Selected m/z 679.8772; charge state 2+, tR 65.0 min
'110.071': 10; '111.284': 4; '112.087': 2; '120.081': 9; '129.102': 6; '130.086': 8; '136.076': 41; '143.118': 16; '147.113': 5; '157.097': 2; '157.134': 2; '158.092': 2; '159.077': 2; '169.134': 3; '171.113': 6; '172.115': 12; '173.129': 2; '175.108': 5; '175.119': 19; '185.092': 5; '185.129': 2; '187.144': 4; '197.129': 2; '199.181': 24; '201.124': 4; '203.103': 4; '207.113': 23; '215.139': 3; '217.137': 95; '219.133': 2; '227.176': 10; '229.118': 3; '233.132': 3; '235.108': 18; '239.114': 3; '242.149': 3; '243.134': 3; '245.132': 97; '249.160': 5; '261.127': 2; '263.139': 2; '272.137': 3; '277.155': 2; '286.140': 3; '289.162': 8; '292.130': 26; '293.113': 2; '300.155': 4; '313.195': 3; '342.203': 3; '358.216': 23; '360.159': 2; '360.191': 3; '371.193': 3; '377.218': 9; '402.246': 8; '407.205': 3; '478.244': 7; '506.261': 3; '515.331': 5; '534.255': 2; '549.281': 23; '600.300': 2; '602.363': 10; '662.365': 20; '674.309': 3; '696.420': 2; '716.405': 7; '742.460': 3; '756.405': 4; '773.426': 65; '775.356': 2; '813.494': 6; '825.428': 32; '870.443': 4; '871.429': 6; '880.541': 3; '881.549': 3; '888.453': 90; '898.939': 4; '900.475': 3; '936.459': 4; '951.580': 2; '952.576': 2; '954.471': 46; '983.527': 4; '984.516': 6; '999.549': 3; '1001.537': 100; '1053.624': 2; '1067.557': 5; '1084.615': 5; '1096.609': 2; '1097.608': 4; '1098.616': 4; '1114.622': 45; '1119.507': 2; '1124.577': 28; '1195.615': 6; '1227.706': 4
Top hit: MLILDGNSLINR, very strong, 99%
Mods: none
Calculated monoisotopic mass: 1357.7388 Da
Matched intensity: 57%
Stretches of unproven order: none
Peak assignments: 112.087 = imm R-NH3; 158.092 = y1-NH3; 173.129 = int(SL-CO); 175.119 = y1; 199.181 = int(LI-CO); 201.124 = int(SL); 217.137 = a2; 227.176 = int(LI); 229.118 = int(LD); 245.132 = b2; 272.137 = y2-NH3; 286.140 = int(LDG); 289.162 = y2; 342.203 = int(ILD); 358.216 = b3; 402.246 = y3; 515.331 = y4; 602.363 = y5; 716.405 = y6; 756.405 = y7-NH3; 773.426 = y7; 870.443 = y8-H2O; 871.429 = y8-NH3; 888.453 = y8; 983.527 = y9-H2O; 984.516 = y9-NH3; 1001.537 = y9; 1096.609 = y10-H2O; 1114.622 = y10; 1227.706 = y11
Apparently also in the isolation window: YAGIEYIAAMTR (2+, m/z 679.84): 235.108 = b2; 292.130 = b3; 407.205 = y3; 478.244 = y4; 534.255 = b5; 549.281 = y5; 662.365 = y6; 825.428 = y7; 954.471 = y8; 1067.557 = y9; 1124.577 = y10; 1195.615 = y11

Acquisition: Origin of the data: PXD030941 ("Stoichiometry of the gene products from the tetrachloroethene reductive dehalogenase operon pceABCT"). organism=Dehalobacter restrictus. The proteins underwent trypsin digestion. Recorded with HCD fragmentation (instrument: Orbitrap Exploris 480).